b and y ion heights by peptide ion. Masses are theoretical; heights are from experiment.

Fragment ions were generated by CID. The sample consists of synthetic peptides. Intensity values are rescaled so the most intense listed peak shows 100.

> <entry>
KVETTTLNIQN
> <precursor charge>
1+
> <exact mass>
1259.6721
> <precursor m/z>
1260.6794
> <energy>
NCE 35
    357.213[1%] <b3>
    374.203[1%] <y3>
    458.261[1%] <b4>
    488.246[1%] <y4>
    559.309[3%] <b5>
    601.330[1%] <y5>
    660.356[7%] <b6>
    702.378[3%] <y6>
    773.440[42%] <b7>
    803.426[2%] <y7>
    887.483[24%] <b8>
    904.473[3%] <y8>
    1000.567[100%] <b9>
    1033.516[2%] <y9>
    1128.626[83%] <b10>
    1132.584[3%] <y10>

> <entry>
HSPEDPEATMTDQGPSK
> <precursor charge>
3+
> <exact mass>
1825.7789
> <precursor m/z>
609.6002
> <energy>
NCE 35
    225.098[2%] <b2>
    226.100[1%] <b4++>
    234.145[1%] <y2>
    258.642[1%] <y5++>
    316.156[1%] <y6++>
    322.151[1%] <b3>
    331.198[17%] <y3>
    332.140[5%] <b6++>
    366.680[4%] <y7++>
    388.219[32%] <y4>
    396.662[11%] <b7++>
    432.180[23%] <b8++>
    432.200[23%] <y8++>
    451.194[2%] <b4>
    482.704[64%] <b9++>
    482.724[64%] <y9++>
    516.278[12%] <y5>
    518.242[17%] <y10++>
    548.224[25%] <b10++>
    566.221[20%] <b5>
    582.764[1%] <y11++>
    598.748[56%] <b11++>
    631.290[41%] <y12++>
    631.305[41%] <y6>
    656.262[5%] <b12++>
    663.273[4%] <b6>
    688.804[1%] <y13++>
    720.291[42%] <b13++>
    732.352[100%] <y7>
    748.802[39%] <b14++>
    792.316[36%] <b7>
    797.328[14%] <b15++>
    801.851[2%] <y15++>
    840.844[21%] <b16++>
    845.367[11%] <y16++>
    863.353[36%] <b8>
    863.393[36%] <y8>
    964.401[29%] <b9>
    964.440[29%] <y9>
    1035.478[4%] <y10>
    1095.441[3%] <b10>
    1196.489[1%] <b11>
    1496.596[1%] <b14>

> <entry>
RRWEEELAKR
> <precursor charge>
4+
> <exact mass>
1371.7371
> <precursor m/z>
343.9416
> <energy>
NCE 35
    101.743[1%] <y2+++>
    152.111[1%] <y2++>
    157.108[3%] <b2++>
    163.117[1%] <y4+++>
    167.101[1%] <b3+++>
    175.119[12%] <y1>
    187.629[4%] <y3++>
    206.131[1%] <y5+++>
    210.115[1%] <b4+++>
    244.171[29%] <y4++>
    249.145[1%] <y6+++>
    250.148[1%] <b3++>
    253.130[1%] <b5+++>
    296.144[1%] <b6+++>
    303.214[21%] <y2>
    308.692[5%] <y5++>
    313.210[2%] <b2>
    314.669[6%] <b4++>
    333.838[1%] <b7+++>
    354.186[1%] <y8+++>
    357.517[2%] <b8+++>
    373.214[1%] <y6++>
    374.251[29%] <y3>
    379.191[30%] <b5++>
    400.216[1%] <b9+++>
    406.219[6%] <y9+++>
    437.735[1%] <y7++>
    443.712[100%] <b6++>
    487.335[3%] <y4>
    499.289[1%] <b3>
    500.254[25%] <b7++>
    530.775[1%] <y8++>
    535.773[5%] <b8++>
    608.825[1%] <y9++>
    616.378[1%] <y5>
    628.331[1%] <b4>
    745.420[1%] <y6>
    874.463[1%] <y7>
    886.417[1%] <b6>
    1060.542[1%] <y8>

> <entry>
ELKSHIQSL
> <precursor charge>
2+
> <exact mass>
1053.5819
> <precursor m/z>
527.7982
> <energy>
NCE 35
    219.134[30%] <y2>
    243.134[10%] <b2>
    298.164[2%] <b5++>
    299.171[1%] <y5++>
    347.193[27%] <y3>
    354.706[8%] <b6++>
    371.229[5%] <b3>
    406.735[17%] <y7++>
    418.735[37%] <b7++>
    458.261[3%] <b4>
    460.277[15%] <y4>
    462.251[100%] <b8++>
    595.320[13%] <b5>
    597.336[7%] <y5>
    684.367[19%] <y6>
    708.404[28%] <b6>
    812.462[21%] <y7>
    836.462[22%] <b7>
    923.495[5%] <b8>
    925.547[1%] <y8>

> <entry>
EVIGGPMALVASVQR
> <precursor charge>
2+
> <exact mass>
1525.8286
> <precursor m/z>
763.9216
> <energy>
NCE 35
    229.118[4%] <b2>
    303.178[8%] <y2>
    342.202[3%] <b3>
    399.224[2%] <b4>
    402.246[12%] <y3>
    456.245[7%] <b5>
    487.776[1%] <y9++>
    489.278[64%] <y4>
    536.303[12%] <y10++>
    553.298[1%] <b6>
    560.315[73%] <y5>
    564.813[7%] <y11++>
    593.324[6%] <y12++>
    649.866[100%] <y13++>
    659.383[57%] <y6>
    684.339[6%] <b7>
    699.400[1%] <y14++>
    755.376[18%] <b8>
    772.468[55%] <y7>
    843.505[27%] <y8>
    868.460[21%] <b9>
    967.528[25%] <b10>
    974.545[2%] <y9>
    1038.565[28%] <b11>
    1071.598[58%] <y10>
    1125.597[6%] <b12>
    1128.619[29%] <y11>
    1185.641[56%] <y12>
    1224.666[4%] <b13>
    1298.725[8%] <y13>
    1352.724[5%] <b14>

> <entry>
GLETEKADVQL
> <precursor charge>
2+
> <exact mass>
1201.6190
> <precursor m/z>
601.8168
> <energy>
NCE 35
    171.113[1%] <b2>
    260.160[12%] <y2>
    300.155[3%] <b3>
    337.198[1%] <y6++>
    359.229[6%] <y3>
    365.193[1%] <b7++>
    401.203[3%] <b4>
    422.706[1%] <b8++>
    452.243[1%] <y8++>
    472.240[12%] <b9++>
    474.256[3%] <y4>
    516.764[5%] <y9++>
    530.246[6%] <b5>
    536.269[100%] <b10++>
    545.293[5%] <y5>
    573.306[2%] <y10++>
    658.341[7%] <b6>
    673.388[7%] <y6>
    729.378[5%] <b7>
    802.430[4%] <y7>
    844.405[11%] <b8>
    903.478[9%] <y8>
    943.473[37%] <b9>
    1032.521[3%] <y9>
    1071.532[5%] <b10>